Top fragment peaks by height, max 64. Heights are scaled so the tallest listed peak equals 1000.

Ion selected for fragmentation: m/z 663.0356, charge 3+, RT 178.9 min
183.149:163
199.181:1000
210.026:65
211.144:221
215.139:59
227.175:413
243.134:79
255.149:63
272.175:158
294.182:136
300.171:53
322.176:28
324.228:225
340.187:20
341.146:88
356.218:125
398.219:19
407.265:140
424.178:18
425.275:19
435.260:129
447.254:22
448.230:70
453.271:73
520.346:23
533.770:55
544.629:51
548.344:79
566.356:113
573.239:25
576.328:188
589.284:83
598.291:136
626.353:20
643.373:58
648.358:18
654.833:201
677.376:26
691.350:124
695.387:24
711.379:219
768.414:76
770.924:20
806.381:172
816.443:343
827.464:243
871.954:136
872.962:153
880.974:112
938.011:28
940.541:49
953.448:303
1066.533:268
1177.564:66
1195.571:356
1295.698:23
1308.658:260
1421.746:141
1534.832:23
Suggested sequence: LIEPILIELFDDKSWR
ID confidence: 0.99
Modifications: none
Mass error: +1.2 ppm
Share of listed intensity explained: 78%
Backbone bonds with an ion: 12 of 15
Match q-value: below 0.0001
Residues whose order the peaks leave open: S14-R16
Annotation:
ion	m/z
int PI-CO	183.149
a2	199.181
int PI	211.144
int IE-CO	215.139
b2	227.175
int IE	243.134
int IEP-H2O	322.176
int PIL	324.228
int IEP	340.187
b3	356.218
a4	425.275
b4-H2O	435.260
y3	448.230
b4	453.271
y8++	533.770
y13+++	544.629
b5-H2O	548.344
b5	566.356
y4	576.328
y9-H2O++	589.284
y9++	598.291
y10++	654.833
y5	691.350
y11++	711.379
y6	806.381
y13++	816.443
y14-H2O++	871.954
y7	953.448
y8	1066.533
y9-H2O	1177.564
y9	1195.571
y10	1308.658
y11	1421.746
y12	1534.832

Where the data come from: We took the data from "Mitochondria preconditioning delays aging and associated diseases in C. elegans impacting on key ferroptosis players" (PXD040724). Source organism: Caenorhabditis elegans. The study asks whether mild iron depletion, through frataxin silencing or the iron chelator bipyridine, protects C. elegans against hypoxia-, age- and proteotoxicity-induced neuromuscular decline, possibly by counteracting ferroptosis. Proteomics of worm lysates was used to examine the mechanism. Conditions of this sample: material: whole worms; extract: tryptic digest of worm lysate. Enzyme: trypsin. Recorded on Q Exactive.